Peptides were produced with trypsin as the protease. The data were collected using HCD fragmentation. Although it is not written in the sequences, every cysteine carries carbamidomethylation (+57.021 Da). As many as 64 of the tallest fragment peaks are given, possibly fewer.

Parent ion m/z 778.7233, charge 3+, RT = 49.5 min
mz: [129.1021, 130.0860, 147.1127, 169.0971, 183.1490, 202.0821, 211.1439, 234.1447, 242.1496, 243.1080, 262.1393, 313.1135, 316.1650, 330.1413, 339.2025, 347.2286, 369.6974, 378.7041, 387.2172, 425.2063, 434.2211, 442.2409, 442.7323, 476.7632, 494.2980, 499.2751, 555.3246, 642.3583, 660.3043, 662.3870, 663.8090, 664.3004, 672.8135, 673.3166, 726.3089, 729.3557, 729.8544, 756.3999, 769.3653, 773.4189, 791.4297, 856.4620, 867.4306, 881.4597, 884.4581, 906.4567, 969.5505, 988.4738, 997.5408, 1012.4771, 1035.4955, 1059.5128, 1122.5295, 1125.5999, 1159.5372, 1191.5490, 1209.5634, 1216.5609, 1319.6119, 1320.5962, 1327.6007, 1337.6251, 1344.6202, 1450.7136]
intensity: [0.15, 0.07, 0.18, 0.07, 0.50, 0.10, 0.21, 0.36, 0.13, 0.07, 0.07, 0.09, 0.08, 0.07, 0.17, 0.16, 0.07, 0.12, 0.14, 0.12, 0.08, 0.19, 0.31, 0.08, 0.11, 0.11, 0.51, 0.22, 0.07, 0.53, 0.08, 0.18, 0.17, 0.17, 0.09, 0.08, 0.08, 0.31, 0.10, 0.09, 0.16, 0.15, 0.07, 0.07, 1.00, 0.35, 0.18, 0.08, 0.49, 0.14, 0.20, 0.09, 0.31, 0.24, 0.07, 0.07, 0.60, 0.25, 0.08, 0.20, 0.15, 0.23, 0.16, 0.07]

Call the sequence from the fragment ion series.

The precursor's neutral mass is 2333.148 Da, given m/z 778.7233 and charge 3+.

y ions in order from the C-terminus, measured from water plus a proton (19.018):
y1 147.1127: +128.0949 = K
y2 234.1447: +87.0320 = S
y3 347.2286: +113.0839 = L/I
y4 494.2980: +147.0694 = F
y6 662.3870: +168.0890 = possibly A + P (order not shown)
y7 791.4297: +129.0427 = E
y8 906.4567: +115.0270 = D
y9 1035.4955: +129.0388 = E
y10 1122.5295: +87.0340 = S
y11 1209.5634: +87.0339 = S
y12 1337.6251: +128.0617 = Q
y13 1450.7136: +113.0885 = L/I
Remaining mass between the last y ion and MH+: 883.44 = a gap of unknown composition

We read the b series from the N-terminus, starting from a proton (1.007):
b ion 442.2409: +441.2336 = a gap of unknown composition
b ion 555.3246: +113.0837 = L/I
b ion 642.3583: +87.0337 = S
b ion 756.3999: +114.0416 = N
b ion 884.4581: +128.0582 = Q
b ion 997.5408: +113.0827 = L/I
b ion 1125.5999: +128.0591 = Q

Result: (441.2336 Da)LSNQLQSSEDE(168.0890 Da)FLSK, incomplete where a mass is shown. L = Leu or Ile.

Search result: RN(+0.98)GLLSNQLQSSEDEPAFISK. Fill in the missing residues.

RN(+0.98)GL weighs 441.234, for the gap of 441.2336.
PA weighs 168.090, for the gap of 168.0890.
Total: 2333.150 Da calculated, 2333.148 Da from the precursor.

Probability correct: 95%
What each peak is: 129.1021 -> y1-H2O, 130.0860 -> y1-NH3, 147.1127 -> y1, 169.0971 -> PA internal, 202.0821 -> SN internal, 234.1447 -> y2, 242.1496 -> QL internal, 243.1080 -> NQ internal, 316.1650 -> PAF internal, 330.1413 -> SNQ internal, 347.2286 -> y3, 369.6974 -> b7-H2O²⁺, 378.7041 -> b7²⁺, 387.2172 -> y7-H2O²⁺, 434.2211 -> b8-NH3²⁺, 442.2409 -> b4, 442.7323 -> b8²⁺, 494.2980 -> y4, 499.2751 -> b9²⁺, 555.3246 -> b5, 642.3583 -> b6, 660.3043 -> y12-H2O²⁺, 662.3870 -> y6, 756.3999 -> b7, 773.4189 -> y7-H2O, 791.4297 -> y7, 856.4620 -> a8, 867.4306 -> b8-NH3, 884.4581 -> b8, 906.4567 -> y8, 969.5505 -> a9, 997.5408 -> b9, 1035.4955 -> y9, 1122.5295 -> y10, 1125.5999 -> b10, 1191.5490 -> y11-H2O, 1209.5634 -> y11, 1319.6119 -> y12-H2O, 1320.5962 -> y12-NH3, 1337.6251 -> y12, 1450.7136 -> y13